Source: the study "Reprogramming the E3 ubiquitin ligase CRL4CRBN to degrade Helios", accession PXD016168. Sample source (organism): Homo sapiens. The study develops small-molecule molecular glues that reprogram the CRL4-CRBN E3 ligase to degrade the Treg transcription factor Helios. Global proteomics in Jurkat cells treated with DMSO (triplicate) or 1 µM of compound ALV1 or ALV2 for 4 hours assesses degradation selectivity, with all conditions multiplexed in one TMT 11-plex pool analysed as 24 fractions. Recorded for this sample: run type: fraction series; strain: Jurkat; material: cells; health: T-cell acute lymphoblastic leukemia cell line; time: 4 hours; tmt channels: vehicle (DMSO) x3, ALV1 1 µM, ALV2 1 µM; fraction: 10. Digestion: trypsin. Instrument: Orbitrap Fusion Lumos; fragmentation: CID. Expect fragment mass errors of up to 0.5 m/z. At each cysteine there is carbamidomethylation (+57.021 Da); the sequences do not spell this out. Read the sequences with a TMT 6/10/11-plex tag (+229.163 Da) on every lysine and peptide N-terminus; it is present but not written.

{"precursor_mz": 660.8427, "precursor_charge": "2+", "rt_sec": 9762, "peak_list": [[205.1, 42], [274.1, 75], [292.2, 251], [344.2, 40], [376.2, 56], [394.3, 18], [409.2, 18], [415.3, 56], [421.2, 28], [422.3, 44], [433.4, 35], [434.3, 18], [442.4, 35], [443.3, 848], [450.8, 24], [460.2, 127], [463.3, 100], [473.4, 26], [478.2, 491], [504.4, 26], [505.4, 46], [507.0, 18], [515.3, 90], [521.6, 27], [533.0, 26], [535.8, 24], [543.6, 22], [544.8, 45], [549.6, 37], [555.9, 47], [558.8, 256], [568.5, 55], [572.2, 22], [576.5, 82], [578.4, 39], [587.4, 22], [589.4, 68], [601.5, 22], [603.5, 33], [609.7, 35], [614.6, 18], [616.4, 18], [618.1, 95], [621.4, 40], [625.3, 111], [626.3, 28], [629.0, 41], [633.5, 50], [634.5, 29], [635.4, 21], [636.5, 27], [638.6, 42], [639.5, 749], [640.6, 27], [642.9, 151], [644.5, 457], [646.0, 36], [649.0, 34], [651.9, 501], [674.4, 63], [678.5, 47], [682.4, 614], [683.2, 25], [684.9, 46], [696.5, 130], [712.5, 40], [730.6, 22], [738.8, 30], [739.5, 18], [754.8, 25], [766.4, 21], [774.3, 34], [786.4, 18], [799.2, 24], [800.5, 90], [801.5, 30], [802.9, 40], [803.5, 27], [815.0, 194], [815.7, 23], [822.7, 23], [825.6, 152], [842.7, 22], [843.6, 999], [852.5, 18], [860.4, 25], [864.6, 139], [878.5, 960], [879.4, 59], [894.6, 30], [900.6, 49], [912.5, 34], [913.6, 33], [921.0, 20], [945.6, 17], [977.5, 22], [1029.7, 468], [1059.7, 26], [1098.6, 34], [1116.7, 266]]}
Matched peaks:
205.1 y1
292.2 y2
344.2 b1
415.3 a2
421.2 y3
443.3 b2
460.2 y4-H2O
478.2 y4
621.4 b4-H2O
625.3 y5
626.3 y5 M+1
639.5 b4
640.6 b4 M+1
651.9 parent-H2O^2
678.5 b5-H2O
682.4 y6
683.2 y6 M+1
696.5 b5
825.6 b6-H2O
843.6 b6
860.4 y8-H2O
878.5 y8
879.4 y8 M+1
900.6 b7
977.5 y9
1029.7 b8
1098.6 b9-H2O
1116.7 b9
Possible peptides:
#1 NVPVGFGESW: 99%
Modified residues: only the fixed ones
Calculated monoisotopic mass: 1319.6713 Da
Error: -0.3 ppm
Intensity explained: 67%
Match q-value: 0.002
Protein: Uracil-DNA glycosylase (UNG, P13051)
Residues whose order the peaks leave open: P3-V4